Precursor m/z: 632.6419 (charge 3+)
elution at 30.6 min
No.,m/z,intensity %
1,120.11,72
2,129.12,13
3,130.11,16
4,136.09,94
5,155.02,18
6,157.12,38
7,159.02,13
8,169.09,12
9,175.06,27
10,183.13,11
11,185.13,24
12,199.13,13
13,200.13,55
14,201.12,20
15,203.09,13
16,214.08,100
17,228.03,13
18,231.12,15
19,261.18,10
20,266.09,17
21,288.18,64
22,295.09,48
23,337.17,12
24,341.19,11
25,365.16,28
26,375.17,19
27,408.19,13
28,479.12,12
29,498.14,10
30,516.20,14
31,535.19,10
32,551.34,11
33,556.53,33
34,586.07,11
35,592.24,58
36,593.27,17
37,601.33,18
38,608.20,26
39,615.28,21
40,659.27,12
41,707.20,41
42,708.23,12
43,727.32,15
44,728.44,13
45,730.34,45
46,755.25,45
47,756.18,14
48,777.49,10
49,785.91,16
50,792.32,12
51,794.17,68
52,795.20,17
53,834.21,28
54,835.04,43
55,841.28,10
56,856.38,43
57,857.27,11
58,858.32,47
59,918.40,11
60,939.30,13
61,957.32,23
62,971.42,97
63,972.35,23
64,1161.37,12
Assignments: {"175.06": "y1", "288.18": "y2", "375.17": "y3", "535.19": "y4", "592.24": "y5", "707.20": "y6", "794.17": "y7", "957.32": "y8", "479.12": "y8^2", "1161.37": "y10", "856.38": "y15^2", "185.13": "b2", "792.32": "b8", "157.12": "a2", "939.30": "y8-H2O or b9", "120.11": "immonium F", "136.09": "immonium Y", "159.02": "immonium W", "593.27": "y5 M+1", "708.23": "y6 M+1", "795.20": "y7 M+1"}
Potential peptides:
1) ALPPAVWGFYSDGC(+57.02)SIR (99%)
Modifications: carbamidomethylation on C14
Calculated mass: 1894.9036 Da
Precursor error: +0.1 ppm
Cleavages seen: 11 of 16
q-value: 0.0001
Order taken from the database: A1-L2, P3-W7

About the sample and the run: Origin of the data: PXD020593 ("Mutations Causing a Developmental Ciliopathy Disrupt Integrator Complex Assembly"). Organisms in this study: Drosophila melanogaster and Homo sapiens. Proteins were digested with trypsin. The instrument in this experiment was Orbitrap Fusion. Fragment tolerance: 0.5 m/z.